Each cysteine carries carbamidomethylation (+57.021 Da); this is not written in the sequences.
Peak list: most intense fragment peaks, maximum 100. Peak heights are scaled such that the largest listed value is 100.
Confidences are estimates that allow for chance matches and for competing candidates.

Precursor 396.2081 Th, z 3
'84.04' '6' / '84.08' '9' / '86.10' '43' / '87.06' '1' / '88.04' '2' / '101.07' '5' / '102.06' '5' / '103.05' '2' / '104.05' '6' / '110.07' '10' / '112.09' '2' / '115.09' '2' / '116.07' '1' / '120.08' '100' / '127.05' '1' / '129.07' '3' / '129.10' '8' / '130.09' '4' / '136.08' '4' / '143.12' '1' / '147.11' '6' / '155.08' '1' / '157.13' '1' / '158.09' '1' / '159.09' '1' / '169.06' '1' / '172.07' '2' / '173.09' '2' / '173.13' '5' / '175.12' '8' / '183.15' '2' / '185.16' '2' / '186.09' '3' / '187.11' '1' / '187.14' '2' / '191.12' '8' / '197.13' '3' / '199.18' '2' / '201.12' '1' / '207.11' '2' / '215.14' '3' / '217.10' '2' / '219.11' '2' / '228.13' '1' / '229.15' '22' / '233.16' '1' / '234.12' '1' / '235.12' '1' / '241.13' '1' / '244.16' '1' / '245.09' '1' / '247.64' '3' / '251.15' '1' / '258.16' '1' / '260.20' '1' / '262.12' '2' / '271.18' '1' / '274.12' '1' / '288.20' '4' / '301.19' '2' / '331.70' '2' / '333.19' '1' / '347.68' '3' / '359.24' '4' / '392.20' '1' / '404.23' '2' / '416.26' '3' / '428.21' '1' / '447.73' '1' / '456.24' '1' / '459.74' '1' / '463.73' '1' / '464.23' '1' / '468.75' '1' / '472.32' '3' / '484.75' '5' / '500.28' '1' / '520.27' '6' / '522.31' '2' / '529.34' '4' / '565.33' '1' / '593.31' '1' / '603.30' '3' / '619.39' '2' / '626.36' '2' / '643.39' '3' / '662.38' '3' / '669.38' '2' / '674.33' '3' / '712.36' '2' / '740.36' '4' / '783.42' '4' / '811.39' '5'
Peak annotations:
84.04 immonium Q-NH3
86.10 immonium L/I
87.06 immonium N
101.07 immonium Q
110.07 immonium H
112.09 immonium R-NH3
120.08 immonium F
129.07 internal AG
158.09 internal GQ-CO
186.09 internal GQ
191.12 a2
219.11 b2
229.15 y2
234.12 internal NF-CO
235.12 internal HP
262.12 internal NF
447.73 y7-NH3++
456.24 y7++
484.75 y8++
520.27 y9++
522.31 y4
669.38 y5
783.42 y6
Putative peptide: FAGQNFRHPI
Estimated confidence: confident, 99%
Could also be: none
Monoisotopic mass: 1185.6043 Da; Mass error: -1.6 ppm; Cleavages seen: 7 of 9; Organism: Sparus aurata; Stretches of unproven order: R7-H8, P9-I10

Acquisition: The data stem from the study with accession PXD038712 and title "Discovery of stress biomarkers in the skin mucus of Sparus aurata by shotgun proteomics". Source species: Sparus aurata. Experimental condition: material: skin mucus; treatment: hypoxia. The protein sample was treated with trypsin for digestion. Tandem mass spectra were obtained on Q Exactive.